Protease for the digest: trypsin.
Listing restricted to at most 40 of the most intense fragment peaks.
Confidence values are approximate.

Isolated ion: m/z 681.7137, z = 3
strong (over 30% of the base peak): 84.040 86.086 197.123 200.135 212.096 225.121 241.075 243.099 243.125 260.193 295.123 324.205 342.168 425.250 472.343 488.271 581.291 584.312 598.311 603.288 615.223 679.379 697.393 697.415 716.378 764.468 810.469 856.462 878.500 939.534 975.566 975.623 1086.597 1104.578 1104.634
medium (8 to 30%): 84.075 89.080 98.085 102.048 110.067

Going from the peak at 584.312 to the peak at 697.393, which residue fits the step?
Gap 113.081: leucine or isoleucine (L/I), residue mass 113.084.

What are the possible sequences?
EIVQNILEEPNYEVLLK [secure, 99%]

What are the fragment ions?
260.193 (y2), 472.343 (y4), 764.468 (y6), 878.500 (y7), 975.566 (y8), 488.271 (y8 2+), 1104.578 (y9), 584.312 (b5), 697.393 (b6), 810.469 (b7), 1086.597 (y9-H2O), 225.121 (b2-H2O), 679.379 (b6-H2O)

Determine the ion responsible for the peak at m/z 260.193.
The peak at m/z 260.193 is the ion y2, which here means the last 2 residues (LK), charge 1+.